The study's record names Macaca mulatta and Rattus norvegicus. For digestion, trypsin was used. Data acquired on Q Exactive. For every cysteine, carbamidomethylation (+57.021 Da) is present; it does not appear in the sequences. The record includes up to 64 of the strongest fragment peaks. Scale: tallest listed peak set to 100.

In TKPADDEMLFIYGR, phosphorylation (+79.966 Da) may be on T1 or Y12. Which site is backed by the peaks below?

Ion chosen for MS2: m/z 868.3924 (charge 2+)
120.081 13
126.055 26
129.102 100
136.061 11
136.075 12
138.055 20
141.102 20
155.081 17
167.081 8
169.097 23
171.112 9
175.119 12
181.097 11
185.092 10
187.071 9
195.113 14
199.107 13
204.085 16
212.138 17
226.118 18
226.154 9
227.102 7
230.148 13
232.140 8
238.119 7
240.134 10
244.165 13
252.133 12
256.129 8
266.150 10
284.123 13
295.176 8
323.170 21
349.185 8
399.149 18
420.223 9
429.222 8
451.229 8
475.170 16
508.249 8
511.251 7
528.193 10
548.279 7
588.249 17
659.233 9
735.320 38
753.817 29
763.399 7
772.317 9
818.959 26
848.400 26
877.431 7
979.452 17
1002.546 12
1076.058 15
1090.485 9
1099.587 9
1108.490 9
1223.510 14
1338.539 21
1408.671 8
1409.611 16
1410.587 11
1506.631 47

The site is Y12: TKPADDEMLFIY[+79.9663]GR. Y12 accounts for y5 at 735.320, y12 2+ at 753.817 and y12 at 1506.631, which T1 cannot do.

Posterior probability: 0.99
Ions assigned: 175.119 -> y1, 232.140 -> y2, 475.170 -> y3, 588.249 -> y4, 735.320 -> y5, 848.400 -> y6, 979.452 -> y7, 1108.490 -> y8, 1223.510 -> y9, 1338.539 -> y10, 1506.631 -> y12, 753.817 -> y12 2+, 230.148 -> b2, 1090.485 -> y8-H2O, 212.138 -> b2-H2O, 772.317 -> b13-H2O 2+, 284.123 -> internal-PAD, 399.149 -> internal-PADD, 528.193 -> internal-PADDE, 659.233 -> internal-PADDEM, 120.081 -> F immonium, 136.075 -> Y immonium